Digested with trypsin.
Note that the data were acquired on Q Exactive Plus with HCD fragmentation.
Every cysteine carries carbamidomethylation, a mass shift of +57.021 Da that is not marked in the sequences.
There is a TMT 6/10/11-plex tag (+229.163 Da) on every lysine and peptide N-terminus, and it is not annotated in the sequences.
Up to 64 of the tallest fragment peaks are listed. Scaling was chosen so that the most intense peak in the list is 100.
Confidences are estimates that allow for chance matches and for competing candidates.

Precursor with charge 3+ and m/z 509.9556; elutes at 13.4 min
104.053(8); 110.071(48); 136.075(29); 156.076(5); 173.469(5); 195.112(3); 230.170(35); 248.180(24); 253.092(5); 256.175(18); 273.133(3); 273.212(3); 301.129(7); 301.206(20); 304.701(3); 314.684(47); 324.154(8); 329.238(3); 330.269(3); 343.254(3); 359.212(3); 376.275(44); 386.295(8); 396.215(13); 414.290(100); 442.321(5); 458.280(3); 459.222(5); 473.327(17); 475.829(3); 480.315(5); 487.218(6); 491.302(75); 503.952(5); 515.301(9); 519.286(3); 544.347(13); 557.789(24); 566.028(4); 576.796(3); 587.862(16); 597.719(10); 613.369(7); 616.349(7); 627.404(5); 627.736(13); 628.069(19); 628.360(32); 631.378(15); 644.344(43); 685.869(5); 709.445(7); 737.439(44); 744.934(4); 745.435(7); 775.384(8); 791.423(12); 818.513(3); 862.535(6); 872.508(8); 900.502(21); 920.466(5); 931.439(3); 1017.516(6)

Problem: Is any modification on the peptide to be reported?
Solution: No, none to report.

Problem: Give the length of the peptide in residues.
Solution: 9 amino acid residues.

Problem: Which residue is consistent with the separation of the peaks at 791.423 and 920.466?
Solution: Measured gap 129.043 versus residue mass 129.043: a match to glutamate (E).

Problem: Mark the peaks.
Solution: 110.071 [immonium H] | 136.075 [immonium Y] | 195.112 [int PP] | 230.170 [tag ion] | 253.092 [int HD] | 273.133 [int YH-CO] | 273.212 [a_1] | 301.129 [int YH] | 301.206 [b_1] | 314.684 [y_3²⁺] | 324.154 [int PPE] | 376.275 [y_1] | 386.295 [a_2] | 396.215 [y_4²⁺] | 414.290 [b_2] | 487.218 [int PPEY] | 491.302 [y_2] | 503.952 [prec-H2O³⁺] | 519.286 [b_7²⁺] | 557.789 [y_7²⁺] | 576.796 [b_8²⁺] | 628.360 [y_3] | 709.445 [a_5] | 737.439 [b_5] | 791.423 [y_4] | 872.508 [a_6] | 900.502 [b_6] | 920.466 [y_5] | 1017.516 [y_6]

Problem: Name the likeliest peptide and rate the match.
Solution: AIPPEYHDK - secure, 99%

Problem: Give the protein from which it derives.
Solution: Cyclin-dependent kinases regulatory subunit (CTHT_0058520, G0SCV6, Chaetomium thermophilum), residues 65 to 73.